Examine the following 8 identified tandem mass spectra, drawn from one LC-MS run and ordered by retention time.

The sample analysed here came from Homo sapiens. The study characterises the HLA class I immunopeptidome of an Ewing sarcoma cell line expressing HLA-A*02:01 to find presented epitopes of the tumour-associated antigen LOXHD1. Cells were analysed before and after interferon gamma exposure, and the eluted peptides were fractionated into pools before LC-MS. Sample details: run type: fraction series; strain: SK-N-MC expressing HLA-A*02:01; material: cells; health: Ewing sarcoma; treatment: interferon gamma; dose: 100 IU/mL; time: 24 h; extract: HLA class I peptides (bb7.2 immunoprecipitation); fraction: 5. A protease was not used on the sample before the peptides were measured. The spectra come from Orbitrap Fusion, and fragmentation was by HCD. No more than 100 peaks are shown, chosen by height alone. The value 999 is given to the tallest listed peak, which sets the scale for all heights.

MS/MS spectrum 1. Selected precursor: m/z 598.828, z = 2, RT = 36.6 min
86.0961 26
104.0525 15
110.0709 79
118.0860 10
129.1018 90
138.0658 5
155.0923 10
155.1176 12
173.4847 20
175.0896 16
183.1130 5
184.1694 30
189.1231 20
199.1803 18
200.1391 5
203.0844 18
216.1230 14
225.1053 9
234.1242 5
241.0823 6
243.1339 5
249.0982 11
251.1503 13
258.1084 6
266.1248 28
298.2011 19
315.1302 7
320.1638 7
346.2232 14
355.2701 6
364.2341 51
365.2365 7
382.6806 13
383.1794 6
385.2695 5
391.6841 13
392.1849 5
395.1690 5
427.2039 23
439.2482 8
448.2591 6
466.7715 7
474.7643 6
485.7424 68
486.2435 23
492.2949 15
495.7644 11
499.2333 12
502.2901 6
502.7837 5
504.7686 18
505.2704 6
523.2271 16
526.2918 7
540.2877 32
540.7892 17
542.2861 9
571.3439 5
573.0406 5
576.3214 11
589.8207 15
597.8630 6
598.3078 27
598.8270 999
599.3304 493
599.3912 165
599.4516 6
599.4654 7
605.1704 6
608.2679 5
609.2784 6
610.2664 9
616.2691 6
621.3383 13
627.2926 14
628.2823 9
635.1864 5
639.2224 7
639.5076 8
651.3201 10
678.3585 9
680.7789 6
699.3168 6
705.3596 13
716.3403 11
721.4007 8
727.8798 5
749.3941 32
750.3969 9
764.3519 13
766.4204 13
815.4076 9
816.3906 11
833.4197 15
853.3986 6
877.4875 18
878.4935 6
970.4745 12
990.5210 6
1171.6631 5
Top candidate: LLHQEGAKMAV, 0.99
Elemental formula: C52H89N15O15S
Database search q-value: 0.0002
Species: Homo sapiens
Fragment assignments: 86.0961 imm. L/I, 104.0525 imm. M, 110.0709 imm. H, 118.0860 y1, 175.0896 internal MA-CO, 189.1231 y2, 199.1803 a2, 200.1391 internal AK, 203.0844 internal MA, 251.1503 internal LH, 258.1084 internal QE, 266.1248 internal HQ, 315.1302 internal QEG, 320.1638 y3, 346.2232 b3-H2O, 364.2341 b3, 365.2365 b3 13C, 395.1690 internal HQE, 439.2482 b8^2, 448.2591 y4, 485.7424 y9^2, 486.2435 y9^2 13C, 492.2949 b4, 495.7644 b9-H2O^2, 504.7686 b9^2, 505.2704 b9^2 13C, 540.2877 b10^2, 540.7892 b10^2 13C, 542.2861 y10^2, 576.3214 y6, 589.8207 parent-H2O^2, 598.8270 parent^2, 599.3304 parent^2 13C, 621.3383 b5, 678.3585 b6, 705.3596 y7, 721.4007 a7, 749.3941 b7, 750.3969 b7 13C, 815.4076 y8-H2O, 816.3906 y8-NH3, 833.4197 y8, 877.4875 b8, 878.4935 b8 13C, 970.4745 y9, 990.5210 b9-H2O

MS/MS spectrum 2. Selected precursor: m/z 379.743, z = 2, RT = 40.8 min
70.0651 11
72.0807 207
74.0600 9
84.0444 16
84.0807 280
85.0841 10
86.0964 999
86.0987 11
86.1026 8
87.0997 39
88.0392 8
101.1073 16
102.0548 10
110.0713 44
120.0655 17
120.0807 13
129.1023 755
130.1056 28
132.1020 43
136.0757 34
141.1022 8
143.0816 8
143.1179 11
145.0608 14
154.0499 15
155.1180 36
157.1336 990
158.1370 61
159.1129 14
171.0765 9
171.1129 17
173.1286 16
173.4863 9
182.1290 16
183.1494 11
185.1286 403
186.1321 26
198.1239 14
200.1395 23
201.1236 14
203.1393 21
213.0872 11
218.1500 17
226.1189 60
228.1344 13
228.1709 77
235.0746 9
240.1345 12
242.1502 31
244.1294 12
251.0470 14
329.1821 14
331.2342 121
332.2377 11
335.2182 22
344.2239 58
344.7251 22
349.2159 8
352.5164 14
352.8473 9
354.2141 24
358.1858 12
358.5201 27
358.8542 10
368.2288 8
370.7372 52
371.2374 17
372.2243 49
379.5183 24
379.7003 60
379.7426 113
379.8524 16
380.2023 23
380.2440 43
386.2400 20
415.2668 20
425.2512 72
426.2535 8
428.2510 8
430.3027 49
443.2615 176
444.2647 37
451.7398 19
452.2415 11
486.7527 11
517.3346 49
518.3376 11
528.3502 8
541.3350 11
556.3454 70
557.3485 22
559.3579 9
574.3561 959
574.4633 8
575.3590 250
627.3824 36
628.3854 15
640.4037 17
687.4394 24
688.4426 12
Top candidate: ALGSVKAI, 0.99
Elemental formula: C34H63N9O10
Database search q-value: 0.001
Species: Homo sapiens
Fragment assignments: 72.0807 imm. V, 84.0807 imm. K-NH3, 85.0841 imm. K-NH3 13C, 86.0964 imm. L/I, 87.0997 imm. L/I 13C, 101.1073 imm. K, 132.1020 y1, 143.1179 internal LG-CO, 145.0608 internal GS, 157.1336 a2, 158.1370 a2 13C, 171.1129 internal LG, 185.1286 b2, 186.1321 b2 13C, 200.1395 internal KA, 203.1393 y2, 226.1189 internal GSV-H2O, 228.1709 internal VK, 242.1502 b3, 244.1294 internal GSV, 329.1821 b4, 331.2342 y3, 332.2377 y3 13C, 335.2182 y7-H2O^2, 344.2239 y7^2, 344.7251 y7^2 13C, 370.7372 parent-H2O^2, 371.2374 parent-H2O^2 13C, 372.2243 internal GSVK, 379.7426 parent^2, 380.2440 parent^2 13C, 386.2400 internal SVKA, 428.2510 b5, 430.3027 y4, 517.3346 y5, 518.3376 y5 13C, 528.3502 a6, 556.3454 b6, 557.3485 b6 13C, 574.3561 y6, 575.3590 y6 13C, 627.3824 b7, 628.3854 b7 13C, 687.4394 y7, 688.4426 y7 13C

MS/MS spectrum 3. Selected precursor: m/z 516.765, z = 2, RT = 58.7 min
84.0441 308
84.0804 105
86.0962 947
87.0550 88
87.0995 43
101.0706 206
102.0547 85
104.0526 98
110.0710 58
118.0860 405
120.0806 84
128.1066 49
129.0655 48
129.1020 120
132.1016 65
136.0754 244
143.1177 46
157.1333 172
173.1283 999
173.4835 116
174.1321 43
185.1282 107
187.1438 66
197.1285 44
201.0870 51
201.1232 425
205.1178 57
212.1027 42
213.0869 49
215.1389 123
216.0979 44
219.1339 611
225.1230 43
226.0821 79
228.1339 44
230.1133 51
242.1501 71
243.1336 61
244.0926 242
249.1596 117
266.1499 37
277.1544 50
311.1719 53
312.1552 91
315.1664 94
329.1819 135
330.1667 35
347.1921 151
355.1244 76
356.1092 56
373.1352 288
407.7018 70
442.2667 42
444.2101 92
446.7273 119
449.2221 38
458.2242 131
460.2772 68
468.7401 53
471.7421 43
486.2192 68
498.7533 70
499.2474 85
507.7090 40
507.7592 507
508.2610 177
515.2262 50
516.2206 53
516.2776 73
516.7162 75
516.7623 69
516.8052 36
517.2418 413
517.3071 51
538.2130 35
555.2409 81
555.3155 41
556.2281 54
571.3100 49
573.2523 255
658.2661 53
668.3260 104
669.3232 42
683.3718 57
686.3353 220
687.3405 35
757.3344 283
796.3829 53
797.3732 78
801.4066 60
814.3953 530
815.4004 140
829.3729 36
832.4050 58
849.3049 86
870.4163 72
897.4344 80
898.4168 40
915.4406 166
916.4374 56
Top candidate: SINEEIQTV, 0.99
Elemental formula: C43H73N11O18
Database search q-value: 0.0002
Species: Homo sapiens
Fragment assignments: 84.0441 imm. E-H2O, 86.0962 imm. L/I, 87.0550 imm. N, 87.0995 imm. L/I 13C, 101.0706 imm. Q, 102.0547 imm. E, 118.0860 y1, 173.1283 a2, 174.1321 a2 13C, 201.1232 b2, 212.1027 internal QT-H2O, 215.1389 internal EI-CO, 216.0979 internal NE-CO, 219.1339 y2, 225.1230 internal EI-H2O, 226.0821 internal NE-H2O, 228.1339 internal IN, 230.1133 internal QT, 242.1501 internal IQ, 243.1336 internal EI, 244.0926 internal NE, 315.1664 b3, 329.1819 y3-H2O, 330.1667 y3-NH3, 347.1921 y3, 355.1244 internal NEE-H2O, 373.1352 internal NEE, 442.2667 y4-H2O, 444.2101 b4, 460.2772 y4, 486.2192 internal INEE, 507.7592 parent-H2O^2, 508.2610 parent-H2O^2 13C, 516.7623 parent^2, 555.2409 b5-H2O, 556.2281 b5-NH3, 571.3100 y5-H2O, 573.2523 b5, 668.3260 b6-H2O, 669.3232 b6-H2O 13C, 686.3353 b6, 687.3405 b6 13C, 796.3829 b7-H2O, 797.3732 b7-NH3, 814.3953 b7, 815.4004 b7 13C, 832.4050 y7, 897.4344 b8-H2O, 898.4168 b8-NH3, 915.4406 b8, 916.4374 b8 13C

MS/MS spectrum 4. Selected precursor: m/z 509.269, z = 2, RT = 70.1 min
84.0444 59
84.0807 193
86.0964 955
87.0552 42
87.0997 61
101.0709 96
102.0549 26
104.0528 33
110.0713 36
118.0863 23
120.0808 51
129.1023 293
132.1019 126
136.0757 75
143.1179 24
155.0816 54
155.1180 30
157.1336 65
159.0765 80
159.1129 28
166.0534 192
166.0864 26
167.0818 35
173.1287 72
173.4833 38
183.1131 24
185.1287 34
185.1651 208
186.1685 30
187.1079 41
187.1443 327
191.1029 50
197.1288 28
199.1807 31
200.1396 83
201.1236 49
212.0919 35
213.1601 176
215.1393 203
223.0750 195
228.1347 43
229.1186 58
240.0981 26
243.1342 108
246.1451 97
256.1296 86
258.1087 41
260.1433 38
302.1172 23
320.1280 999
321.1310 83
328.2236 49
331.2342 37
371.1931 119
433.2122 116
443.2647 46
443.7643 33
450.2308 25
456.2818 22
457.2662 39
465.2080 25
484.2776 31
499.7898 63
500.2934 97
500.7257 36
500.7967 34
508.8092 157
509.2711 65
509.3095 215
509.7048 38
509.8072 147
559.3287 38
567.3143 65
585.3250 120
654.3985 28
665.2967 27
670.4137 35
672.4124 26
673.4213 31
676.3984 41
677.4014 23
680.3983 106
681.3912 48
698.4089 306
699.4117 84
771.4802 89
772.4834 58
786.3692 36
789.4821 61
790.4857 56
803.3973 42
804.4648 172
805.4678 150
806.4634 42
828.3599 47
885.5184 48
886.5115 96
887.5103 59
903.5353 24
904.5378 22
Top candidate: TILEQIPGM[Oxidation], 0.99
Elemental formula: C44H76N10O15S
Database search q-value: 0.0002
Species: Homo sapiens
Fragment assignments: 84.0444 imm. E-H2O, 86.0964 imm. L/I, 87.0997 imm. L/I 13C, 101.0709 imm. Q, 102.0549 imm. E, 104.0528 imm. M, 155.0816 internal PG, 159.0765 y2-CH4SO, 166.0534 y1, 187.1443 a2, 197.1288 b2-H2O, 215.1393 b2, 223.0750 y2, 240.0981 internal EQ-H2O, 243.1342 internal LE, 256.1296 y3-CH4SO, 258.1087 internal EQ, 302.1172 y3-H2O, 320.1280 y3, 321.1310 y3 13C, 328.2236 b3, 371.1931 internal LEQ, 433.2122 y4, 457.2662 b4, 484.2776 internal ILEQ, 509.2711 parent^2, 567.3143 b5-H2O, 585.3250 b5, 670.4137 a6, 680.3983 b6-H2O, 698.4089 b6, 699.4117 b6 13C, 786.3692 y7-NH3, 803.3973 y7

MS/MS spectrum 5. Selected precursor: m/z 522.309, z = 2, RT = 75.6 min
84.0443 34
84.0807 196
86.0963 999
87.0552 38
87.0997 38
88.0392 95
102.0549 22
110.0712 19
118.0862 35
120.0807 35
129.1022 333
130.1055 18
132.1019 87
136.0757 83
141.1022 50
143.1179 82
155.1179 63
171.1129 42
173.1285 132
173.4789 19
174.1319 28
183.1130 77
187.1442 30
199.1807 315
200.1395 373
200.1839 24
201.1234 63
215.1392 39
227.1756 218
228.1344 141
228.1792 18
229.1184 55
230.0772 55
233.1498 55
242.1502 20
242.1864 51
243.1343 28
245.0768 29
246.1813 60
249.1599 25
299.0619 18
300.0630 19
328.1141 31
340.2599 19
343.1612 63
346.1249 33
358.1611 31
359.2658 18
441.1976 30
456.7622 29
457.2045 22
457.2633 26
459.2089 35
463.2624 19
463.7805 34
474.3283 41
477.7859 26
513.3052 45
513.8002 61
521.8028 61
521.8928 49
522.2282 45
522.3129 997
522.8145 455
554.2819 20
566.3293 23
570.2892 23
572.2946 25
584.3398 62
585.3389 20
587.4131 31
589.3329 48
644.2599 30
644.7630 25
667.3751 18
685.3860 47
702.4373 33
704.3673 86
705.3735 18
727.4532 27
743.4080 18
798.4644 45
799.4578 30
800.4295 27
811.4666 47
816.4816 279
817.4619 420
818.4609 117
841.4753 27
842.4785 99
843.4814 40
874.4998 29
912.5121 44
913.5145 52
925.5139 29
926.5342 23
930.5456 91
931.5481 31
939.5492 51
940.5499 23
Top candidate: NINDLKLTL, 0.99
Elemental formula: C46H82N12O15
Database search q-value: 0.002
Species: Homo sapiens
Fragment assignments: 84.0807 imm. K-NH3, 86.0963 imm. L/I, 87.0552 a1, 87.0997 imm. L/I 13C, 88.0392 imm. D, 132.1019 y1, 200.1395 a2, 215.1392 y2-H2O, 228.1344 b2, 233.1498 y2, 343.1612 internal IND, 456.7622 b8^2, 457.2045 b4, 457.2633 b8^2 13C, 474.3283 y4, 513.3052 parent-H2O^2, 513.8002 parent-NH3^2, 570.2892 b5, 587.4131 y5, 702.4373 y6, 798.4644 y7-H2O, 799.4578 y7-NH3, 811.4666 b7, 816.4816 y7, 912.5121 b8
Looks chimeric with: ILLDETLKV (2+), giving 118.0862 y1, 227.1756 b2, 246.1813 y2, 340.2599 b3, 359.2658 y3, 817.4619 y7, 930.5456 y8

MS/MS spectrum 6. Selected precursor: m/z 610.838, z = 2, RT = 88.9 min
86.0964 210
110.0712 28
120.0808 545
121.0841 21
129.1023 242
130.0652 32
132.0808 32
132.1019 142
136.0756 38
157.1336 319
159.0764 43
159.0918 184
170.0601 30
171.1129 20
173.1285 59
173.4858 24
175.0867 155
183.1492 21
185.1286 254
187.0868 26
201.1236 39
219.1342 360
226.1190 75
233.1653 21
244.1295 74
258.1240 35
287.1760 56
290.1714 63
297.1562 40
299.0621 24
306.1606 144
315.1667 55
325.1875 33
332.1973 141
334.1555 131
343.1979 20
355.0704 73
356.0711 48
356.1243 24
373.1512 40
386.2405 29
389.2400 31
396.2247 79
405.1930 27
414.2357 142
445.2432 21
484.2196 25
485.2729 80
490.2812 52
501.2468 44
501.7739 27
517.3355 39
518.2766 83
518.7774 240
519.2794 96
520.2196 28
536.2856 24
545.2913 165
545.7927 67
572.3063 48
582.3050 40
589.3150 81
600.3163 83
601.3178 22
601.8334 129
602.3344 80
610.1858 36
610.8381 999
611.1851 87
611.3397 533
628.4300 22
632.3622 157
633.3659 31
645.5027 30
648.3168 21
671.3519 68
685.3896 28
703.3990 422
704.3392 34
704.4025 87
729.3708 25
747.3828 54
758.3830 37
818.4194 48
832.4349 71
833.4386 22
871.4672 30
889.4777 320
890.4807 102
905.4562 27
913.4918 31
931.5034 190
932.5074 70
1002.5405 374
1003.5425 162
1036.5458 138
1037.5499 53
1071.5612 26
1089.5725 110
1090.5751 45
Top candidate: ALFWADKVASL, 0.99
Elemental formula: C59H89N13O15
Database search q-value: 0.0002
Species: Homo sapiens
Fragment assignments: 86.0964 imm. L/I, 120.0808 imm. F, 121.0841 imm. F 13C, 132.1019 y1, 157.1336 a2, 159.0764 internal AS, 159.0918 imm. W, 171.1129 internal VA, 185.1286 b2, 201.1236 y2-H2O, 219.1342 y2, 244.1295 internal DK, 258.1240 internal WA, 290.1714 y3, 306.1606 internal FW-CO, 315.1667 internal ADK, 332.1973 b3, 334.1555 internal FW, 343.1979 y7-H2O^2, 373.1512 internal WAD, 386.2405 internal KVAS, 389.2400 y4, 405.1930 internal FWA, 414.2357 internal ADKV, 445.2432 y8^2, 490.2812 a4, 501.2468 internal WADK, 501.7739 b9^2, 517.3355 y5, 518.2766 b4, 518.7774 y9^2, 519.2794 y9^2 13C, 520.2196 internal FWAD, 536.2856 b10-H2O^2, 545.2913 b10^2, 545.7927 b10^2 13C, 589.3150 b5, 601.8334 parent-H2O^2, 602.3344 parent-H2O^2 13C, 610.8381 parent^2, 611.3397 parent^2 13C, 632.3622 y6, 633.3659 y6 13C, 685.3896 y7-H2O, 703.3990 y7, 704.3392 b6, 704.4025 y7 13C, 832.4349 b7, 833.4386 b7 13C, 871.4672 y8-H2O, 889.4777 y8, 890.4807 y8 13C, 913.4918 b8-H2O, 931.5034 b8, 932.5074 b8 13C, 1002.5405 b9, 1003.5425 b9 13C, 1036.5458 y9, 1037.5499 y9 13C, 1071.5612 b10-H2O, 1089.5725 b10, 1090.5751 b10 13C

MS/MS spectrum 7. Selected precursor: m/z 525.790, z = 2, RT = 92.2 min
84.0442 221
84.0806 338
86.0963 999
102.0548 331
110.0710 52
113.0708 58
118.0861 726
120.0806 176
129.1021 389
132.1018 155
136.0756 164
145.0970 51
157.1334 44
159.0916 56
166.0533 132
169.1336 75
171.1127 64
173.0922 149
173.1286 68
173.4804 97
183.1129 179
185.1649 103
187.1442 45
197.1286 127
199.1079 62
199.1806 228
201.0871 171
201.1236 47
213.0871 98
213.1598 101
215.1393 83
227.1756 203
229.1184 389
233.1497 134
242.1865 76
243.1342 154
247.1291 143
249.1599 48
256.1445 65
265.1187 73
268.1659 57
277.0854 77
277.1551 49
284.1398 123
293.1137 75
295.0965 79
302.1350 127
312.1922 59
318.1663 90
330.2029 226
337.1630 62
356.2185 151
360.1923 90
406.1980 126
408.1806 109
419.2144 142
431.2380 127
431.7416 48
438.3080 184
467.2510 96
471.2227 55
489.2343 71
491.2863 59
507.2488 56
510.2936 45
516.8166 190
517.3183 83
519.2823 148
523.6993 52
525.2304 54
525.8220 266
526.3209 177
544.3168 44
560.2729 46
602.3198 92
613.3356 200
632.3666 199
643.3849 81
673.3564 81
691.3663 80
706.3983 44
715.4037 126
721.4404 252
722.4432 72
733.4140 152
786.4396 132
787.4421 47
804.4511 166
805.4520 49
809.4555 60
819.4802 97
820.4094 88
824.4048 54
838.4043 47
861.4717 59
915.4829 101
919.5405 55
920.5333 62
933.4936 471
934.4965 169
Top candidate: ILEYLTAEV, 0.99
Elemental formula: C49H79N9O16
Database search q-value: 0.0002
Fragment assignments: 84.0442 imm. E-H2O, 86.0963 imm. L/I, 102.0548 imm. E, 118.0861 y1, 136.0756 imm. Y, 199.1806 a2, 227.1756 b2, 229.1184 y2-H2O, 247.1291 y2, 302.1350 internal TAE, 318.1663 y3, 356.2185 b3, 406.1980 internal LEY, 419.2144 y4, 491.2863 a4, 507.2488 internal EYLT, 519.2823 b4, 632.3666 b5, 715.4037 b6-H2O, 733.4140 b6, 786.4396 b7-H2O, 787.4421 b7-H2O 13C, 804.4511 b7, 805.4520 b7 13C, 824.4048 y7, 915.4829 b8-H2O, 933.4936 b8, 934.4965 b8 13C
Looks chimeric with: KLPVPWPTL (2+), giving 132.1018 y1, 233.1497 y2, 242.1865 b2, 330.2029 y3, 438.3080 b4, 613.3356 y5, 721.4404 b6, 809.4555 y7, 919.5405 b8

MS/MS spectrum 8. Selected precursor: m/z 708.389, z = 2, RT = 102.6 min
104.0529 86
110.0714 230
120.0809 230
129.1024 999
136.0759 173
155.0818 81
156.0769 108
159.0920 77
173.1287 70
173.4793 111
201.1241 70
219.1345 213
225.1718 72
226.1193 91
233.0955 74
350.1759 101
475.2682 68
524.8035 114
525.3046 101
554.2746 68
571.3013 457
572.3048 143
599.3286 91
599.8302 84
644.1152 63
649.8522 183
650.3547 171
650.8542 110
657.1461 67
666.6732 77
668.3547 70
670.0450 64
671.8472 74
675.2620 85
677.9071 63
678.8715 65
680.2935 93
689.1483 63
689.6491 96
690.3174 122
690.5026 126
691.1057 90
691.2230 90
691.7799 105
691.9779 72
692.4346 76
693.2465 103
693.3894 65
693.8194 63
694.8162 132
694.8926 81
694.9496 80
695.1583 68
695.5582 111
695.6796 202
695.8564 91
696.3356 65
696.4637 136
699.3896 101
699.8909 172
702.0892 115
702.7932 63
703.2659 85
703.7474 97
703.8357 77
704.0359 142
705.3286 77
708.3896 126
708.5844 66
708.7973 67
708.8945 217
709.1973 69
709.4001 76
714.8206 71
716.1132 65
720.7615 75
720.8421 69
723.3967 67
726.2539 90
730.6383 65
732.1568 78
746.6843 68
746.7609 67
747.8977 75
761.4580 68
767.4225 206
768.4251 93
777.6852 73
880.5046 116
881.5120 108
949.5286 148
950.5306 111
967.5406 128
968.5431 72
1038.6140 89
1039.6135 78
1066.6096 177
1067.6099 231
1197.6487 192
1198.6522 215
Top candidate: RIWDPVLSVMTV, 0.99
Elemental formula: C65H106N16O17S
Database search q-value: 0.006
Species: Homo sapiens
Fragment assignments: 104.0529 imm. M, 159.0920 imm. W, 201.1241 y2-H2O, 219.1345 y2, 350.1759 y3, 475.2682 b8-H2O^2, 524.8035 b9-H2O^2, 525.3046 b9-H2O^2 13C, 554.2746 b4-NH3, 571.3013 b4, 572.3048 b4 13C, 599.3286 b10^2, 599.8302 b10^2 13C, 649.8522 b11^2, 650.3547 b11^2 13C, 650.8542 b11^2 13C2, 668.3547 b5, 699.3896 parent-H2O^2, 699.8909 parent-H2O^2 13C, 708.3896 parent^2, 767.4225 b6, 768.4251 b6 13C, 880.5046 b7, 881.5120 b7 13C, 949.5286 b8-H2O, 950.5306 b8-H2O 13C, 967.5406 b8, 968.5431 b8 13C, 1038.6140 a9, 1039.6135 a9 13C, 1066.6096 b9, 1067.6099 b9 13C, 1197.6487 b10, 1198.6522 b10 13C